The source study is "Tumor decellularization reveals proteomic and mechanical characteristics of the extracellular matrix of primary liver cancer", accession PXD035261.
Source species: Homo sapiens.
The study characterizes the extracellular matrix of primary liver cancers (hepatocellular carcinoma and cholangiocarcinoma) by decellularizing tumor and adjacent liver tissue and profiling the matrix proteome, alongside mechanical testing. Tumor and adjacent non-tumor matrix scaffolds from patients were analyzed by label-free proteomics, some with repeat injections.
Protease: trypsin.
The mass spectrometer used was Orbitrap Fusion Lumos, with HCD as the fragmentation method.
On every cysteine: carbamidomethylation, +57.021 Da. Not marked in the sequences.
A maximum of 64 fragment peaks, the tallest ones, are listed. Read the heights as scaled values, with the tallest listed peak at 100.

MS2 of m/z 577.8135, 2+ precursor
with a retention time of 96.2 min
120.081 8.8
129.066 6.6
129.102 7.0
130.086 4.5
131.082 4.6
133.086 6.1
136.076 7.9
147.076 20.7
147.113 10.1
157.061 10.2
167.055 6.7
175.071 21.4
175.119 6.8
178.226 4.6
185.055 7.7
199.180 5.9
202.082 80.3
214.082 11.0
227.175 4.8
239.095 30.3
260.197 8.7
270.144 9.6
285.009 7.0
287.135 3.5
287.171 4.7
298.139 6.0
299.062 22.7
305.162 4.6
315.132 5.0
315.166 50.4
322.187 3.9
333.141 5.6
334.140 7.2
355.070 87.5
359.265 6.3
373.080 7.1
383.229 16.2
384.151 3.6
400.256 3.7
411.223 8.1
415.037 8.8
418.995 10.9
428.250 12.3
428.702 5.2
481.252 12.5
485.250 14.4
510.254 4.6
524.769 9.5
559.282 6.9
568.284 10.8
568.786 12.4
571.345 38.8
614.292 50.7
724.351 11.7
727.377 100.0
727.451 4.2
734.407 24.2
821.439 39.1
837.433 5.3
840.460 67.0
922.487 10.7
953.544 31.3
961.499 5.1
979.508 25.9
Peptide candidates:
1) SNLLIEYFR	99%
Modifications: none
Elemental formula: C54H83N13O15
Theoretical neutral mass: 1153.6132 Da
Error: -0.6 ppm
Backbone bonds with an ion: 7 of 8
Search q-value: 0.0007
From protein: Protein-glutamine gamma-glutamyltransferase 2 (TGM2, P21980)
Protein positions: 309-317
Labelled peaks: 175.12 y1 | 322.19 y2 | 485.25 y3 | 614.29 y4 | 727.38 y5 | 840.46 y6 | 953.54 y7 | 202.08 b2 | 315.17 b3 | 428.25 b4 | 305.16 y2-NH3 | 185.06 b2-NH3 | 298.14 b3-NH3 | 411.22 b4-NH3 | 287.17 a3 | 400.26 a4 | 199.18 int(LL-CO) | 227.18 int(LL) | 120.08 imm. F | 136.08 imm. Y